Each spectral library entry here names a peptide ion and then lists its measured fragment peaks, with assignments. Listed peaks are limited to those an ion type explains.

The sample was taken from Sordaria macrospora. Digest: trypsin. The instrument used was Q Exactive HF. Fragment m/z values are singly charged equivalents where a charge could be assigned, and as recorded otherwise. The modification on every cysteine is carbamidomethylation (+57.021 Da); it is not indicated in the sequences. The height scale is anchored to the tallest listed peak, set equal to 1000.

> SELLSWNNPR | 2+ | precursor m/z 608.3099
m=84.05 i=40 E-H2O immonium
m=86.10 i=430 L/I immonium
m=102.06 i=47 E immonium
m=159.09 i=46 W immonium
m=173.13 i=42 int. LS-CO
m=175.12 i=78 y1
m=189.09 i=258 a2
m=199.18 i=125 int. LL-CO
m=201.12 i=58 int. LS
m=215.14 i=70 int. EL-CO
m=217.08 i=751 b2
m=227.18 i=56 int. LL
m=243.13 i=34 int. EL
m=255.15 i=80 y2-NH3
m=272.17 i=186 y2
m=302.17 i=17 a3
m=312.15 i=44 b3-H2O
m=330.17 i=406 b3
m=369.19 i=38 y3-NH3
m=386.21 i=47 y3
m=500.26 i=141 y4
m=599.31 i=17 precursor-H2O++
m=686.34 i=294 y5
m=755.36 i=17 y6-H2O
m=756.34 i=44 y6-NH3
m=773.37 i=1000 y6
m=886.45 i=538 y7
m=999.54 i=160 y8
How sure: secure